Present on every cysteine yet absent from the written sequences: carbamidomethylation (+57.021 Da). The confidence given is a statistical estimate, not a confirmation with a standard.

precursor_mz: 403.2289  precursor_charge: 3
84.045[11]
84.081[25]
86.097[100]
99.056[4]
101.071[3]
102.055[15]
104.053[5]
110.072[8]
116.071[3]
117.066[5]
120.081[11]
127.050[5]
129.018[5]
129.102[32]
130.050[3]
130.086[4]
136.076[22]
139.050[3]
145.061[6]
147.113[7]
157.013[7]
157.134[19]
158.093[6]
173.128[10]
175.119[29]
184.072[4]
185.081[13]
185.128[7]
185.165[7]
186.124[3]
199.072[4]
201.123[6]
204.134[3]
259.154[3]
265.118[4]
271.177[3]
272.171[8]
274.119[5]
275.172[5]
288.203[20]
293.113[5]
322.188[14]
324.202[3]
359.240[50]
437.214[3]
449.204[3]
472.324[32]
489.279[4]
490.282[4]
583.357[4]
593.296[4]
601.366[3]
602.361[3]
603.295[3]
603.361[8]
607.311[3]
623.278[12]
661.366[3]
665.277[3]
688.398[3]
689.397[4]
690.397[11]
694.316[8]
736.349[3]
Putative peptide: VKYESELAIR
P(correct): 0.99
Next best: n/a
PTMs: none
Chemical formula: C54H90N14O17
Precursor mass error: +3.3 ppm
Intensity explained: 58%
Bonds covered: 6 of 9
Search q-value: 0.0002
From protein: Keratin 18a, tandem duplicate 1 (LOC127377292, A0A8P4KAR8)
Measured neutral mass: 1206.665 Da
Fragment matches:
m/z 175.12: y1
m/z 288.20: y2
m/z 359.24: y3
m/z 472.32: y4
m/z 601.37: y5
m/z 688.40: y6
m/z 607.31: b5
m/z 736.35: b6
m/z 158.09: y1-NH3
m/z 271.18: y2-NH3
m/z 583.36: y5-H2O
m/z 157.13: int LA-CO
m/z 185.13: int LA
m/z 265.12: int YE-CO
m/z 293.11: int YE
m/z 84.05: E-H2O immonium
m/z 84.08: K-NH3 immonium
m/z 86.10: L/I immonium
m/z 102.06: E immonium
m/z 136.08: Y immonium

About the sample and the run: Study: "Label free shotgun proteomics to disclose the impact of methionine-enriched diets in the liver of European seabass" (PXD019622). Sample origin: Dicentrarchus labrax. Digestion protease: trypsin. These spectra were measured on Q Exactive.